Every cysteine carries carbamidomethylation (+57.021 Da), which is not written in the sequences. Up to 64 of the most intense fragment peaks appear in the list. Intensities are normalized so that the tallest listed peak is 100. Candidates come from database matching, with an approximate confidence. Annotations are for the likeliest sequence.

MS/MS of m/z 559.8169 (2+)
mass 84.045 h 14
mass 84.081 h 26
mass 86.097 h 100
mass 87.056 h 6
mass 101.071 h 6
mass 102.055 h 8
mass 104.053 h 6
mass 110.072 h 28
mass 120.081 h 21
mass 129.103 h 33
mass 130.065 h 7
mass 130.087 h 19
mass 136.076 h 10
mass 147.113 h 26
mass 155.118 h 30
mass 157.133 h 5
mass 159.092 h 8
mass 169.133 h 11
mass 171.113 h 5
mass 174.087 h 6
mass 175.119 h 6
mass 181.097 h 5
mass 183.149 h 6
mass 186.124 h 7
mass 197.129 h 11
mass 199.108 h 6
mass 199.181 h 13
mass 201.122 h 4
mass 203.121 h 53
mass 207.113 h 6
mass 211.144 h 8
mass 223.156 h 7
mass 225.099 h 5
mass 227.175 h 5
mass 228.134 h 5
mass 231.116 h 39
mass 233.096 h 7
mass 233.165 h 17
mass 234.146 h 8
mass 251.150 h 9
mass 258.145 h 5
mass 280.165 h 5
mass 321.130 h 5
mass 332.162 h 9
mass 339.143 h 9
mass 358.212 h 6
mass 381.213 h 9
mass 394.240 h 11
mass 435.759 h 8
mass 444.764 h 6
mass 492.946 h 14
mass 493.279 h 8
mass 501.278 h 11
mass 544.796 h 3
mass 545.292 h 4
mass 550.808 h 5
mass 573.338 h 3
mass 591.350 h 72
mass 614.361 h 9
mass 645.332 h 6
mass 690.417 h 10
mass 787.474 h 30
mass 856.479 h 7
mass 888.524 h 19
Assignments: 86.10 immonium L/I; 591.35 y5; 203.12 a2; 231.12 b2; 129.10 y1-H2O; 787.47 y7; 84.08 immonium K-NH3; 147.11 y1; 120.08 immonium F; 888.52 y8; 130.09 y1-NH3; 197.13 int. PV; 169.13 int. PV-CO; 501.28 y9-H2O²⁺; 394.24 y7²⁺; 690.42 y6; 381.21 y3; 332.16 b3; 211.14 int. PL; 435.76 y8-H2O²⁺; 234.15 y2; 233.10 int. MT; 199.11 int. TP; 358.21 int. PLF; 183.15 int. PL-CO; 444.76 y8²⁺; 104.05 immonium M; 171.11 int. TP-CO; 550.81 parent-H2O²⁺; 181.10 int. TP-H2O; 573.34 y5-H2O
Proposed sequence: VMTPVPLFSK
Match confidence: very strong, 99%
Lower-ranked matches: nothing close
Precursor mass error: -1.2 ppm | Bond coverage: 7 of 9 | Precursor neutral mass: 1117.619 Da

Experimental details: Taxonomy: Homo sapiens. Sample conditions: run type: fraction series; strain: Hep3B; material: cells; health: hepatocellular carcinoma; method: Q Exactive, data-dependent LC-MS/MS; fraction: fraction 17. Peptides were fragmented with HCD.